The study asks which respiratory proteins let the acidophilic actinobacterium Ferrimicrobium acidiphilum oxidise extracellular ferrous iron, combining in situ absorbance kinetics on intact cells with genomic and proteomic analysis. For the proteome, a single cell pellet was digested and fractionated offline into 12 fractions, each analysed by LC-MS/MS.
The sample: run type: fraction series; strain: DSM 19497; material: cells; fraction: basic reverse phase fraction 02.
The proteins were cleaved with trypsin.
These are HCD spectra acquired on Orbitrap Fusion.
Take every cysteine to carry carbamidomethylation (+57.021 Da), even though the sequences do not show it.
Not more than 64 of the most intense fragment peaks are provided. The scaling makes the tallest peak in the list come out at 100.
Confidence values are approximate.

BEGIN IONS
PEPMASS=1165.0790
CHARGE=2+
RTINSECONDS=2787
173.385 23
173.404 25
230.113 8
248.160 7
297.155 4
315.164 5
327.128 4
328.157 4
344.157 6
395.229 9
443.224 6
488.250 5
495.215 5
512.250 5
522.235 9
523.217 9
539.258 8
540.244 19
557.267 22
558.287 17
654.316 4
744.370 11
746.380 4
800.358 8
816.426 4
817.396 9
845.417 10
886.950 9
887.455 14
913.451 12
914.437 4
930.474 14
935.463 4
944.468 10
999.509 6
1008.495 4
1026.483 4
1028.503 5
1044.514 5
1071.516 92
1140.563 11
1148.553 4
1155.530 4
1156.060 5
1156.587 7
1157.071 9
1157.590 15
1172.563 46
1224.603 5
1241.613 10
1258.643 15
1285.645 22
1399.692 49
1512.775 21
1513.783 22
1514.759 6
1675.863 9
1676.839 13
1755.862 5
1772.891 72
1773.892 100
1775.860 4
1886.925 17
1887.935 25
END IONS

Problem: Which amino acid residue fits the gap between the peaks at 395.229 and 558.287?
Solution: Subtraction gives 163.058, which matches the residue mass of tyrosine (Y) (163.063).

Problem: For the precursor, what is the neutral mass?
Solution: Result 2328.143 Da; calc: (m/z − 1.00728) × 2.

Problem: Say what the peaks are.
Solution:
int. TQ: 230.11
y2: 248.16
b4-18: 297.16
b4: 315.16
int. TQN: 344.16
y3: 395.23
b5: 443.22
int. NPYL: 488.25
b6-18: 539.26
b6-17: 540.24
b6: 557.27
y4: 558.29
b7: 654.32
y5: 744.37
b8-17: 800.36
y6: 845.42
y14(2+): 886.95
y14(2+) M+1: 887.46
b9-17: 913.45
b9: 930.47
y15-17(2+): 935.46
b10: 1044.51
y8: 1071.52
b11-17: 1140.56
y9-17: 1155.53
prec-18(2+): 1156.06
b11: 1157.59
y9: 1172.56
b12-17: 1241.61
b12: 1258.64
y10: 1285.65
y11: 1399.69
y12: 1512.78
y12 M+1: 1513.78
y14-17: 1755.86
y14: 1772.89
y14 M+1: 1773.89
y15: 1886.93
y15 M+1: 1887.94

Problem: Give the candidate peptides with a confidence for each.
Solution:
1) GGVTQNPYLNLTPETWYFTK (99%)

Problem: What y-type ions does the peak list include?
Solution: y2, y3, y4, y5, y6, y8, y9, y10, y11, y12, y14 and y15.